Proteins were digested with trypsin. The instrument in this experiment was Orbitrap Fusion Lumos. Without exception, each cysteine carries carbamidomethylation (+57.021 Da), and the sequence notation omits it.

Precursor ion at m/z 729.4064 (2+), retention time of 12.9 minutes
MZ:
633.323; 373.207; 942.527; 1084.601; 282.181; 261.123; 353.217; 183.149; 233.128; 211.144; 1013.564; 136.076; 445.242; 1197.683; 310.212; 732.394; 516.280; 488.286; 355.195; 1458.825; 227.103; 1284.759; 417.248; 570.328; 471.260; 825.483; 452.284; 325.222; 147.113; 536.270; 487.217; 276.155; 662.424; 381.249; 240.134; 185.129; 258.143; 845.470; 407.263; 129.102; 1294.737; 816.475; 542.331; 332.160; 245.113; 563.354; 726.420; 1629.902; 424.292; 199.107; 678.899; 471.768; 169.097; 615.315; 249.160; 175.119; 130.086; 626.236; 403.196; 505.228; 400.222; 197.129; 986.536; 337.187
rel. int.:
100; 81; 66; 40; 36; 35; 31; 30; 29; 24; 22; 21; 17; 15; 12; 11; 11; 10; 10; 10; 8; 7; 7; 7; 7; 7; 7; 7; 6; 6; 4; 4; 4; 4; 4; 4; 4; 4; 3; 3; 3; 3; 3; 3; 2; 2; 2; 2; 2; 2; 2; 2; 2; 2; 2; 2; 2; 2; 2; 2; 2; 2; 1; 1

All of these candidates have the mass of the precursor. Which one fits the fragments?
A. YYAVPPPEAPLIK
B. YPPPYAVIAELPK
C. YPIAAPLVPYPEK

C. Matched fragment ions of the b and y series: 2 for A, 4 for B and 18 for C.

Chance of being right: 99%
Assignments: {"633.323": "y5+", "373.207": "y3+", "942.527": "y8+", "1084.601": "y10+", "282.181": "PIA internal", "261.123": "b2+", "353.217": "PIAA internal", "183.149": "PI-CO internal", "233.128": "a2+", "211.144": "PI internal", "1013.564": "y9+", "136.076": "imm(Y)", "445.242": "b4+", "1197.683": "y11+", "310.212": "PLV internal", "732.394": "y6+", "516.280": "b5+", "488.286": "a5+", "355.195": "y3-H2O+", "227.103": "PE internal", "417.248": "a4+", "570.328": "PLVPY internal", "825.483": "b8+", "147.113": "y1+", "536.270": "y4+", "487.217": "PYPE internal", "276.155": "y2+", "381.249": "APLV internal", "240.134": "AAP internal", "185.129": "IA internal", "258.143": "y2-H2O+", "845.470": "y7+", "407.263": "PLVP internal", "129.102": "y1-H2O+", "1294.737": "y12+", "563.354": "PIAAPL internal", "726.420": "b7+", "199.107": "PE-CO internal", "471.768": "y8++", "169.097": "AP internal", "615.315": "y5-H2O+", "130.086": "y1-NH3+", "197.129": "VP internal"}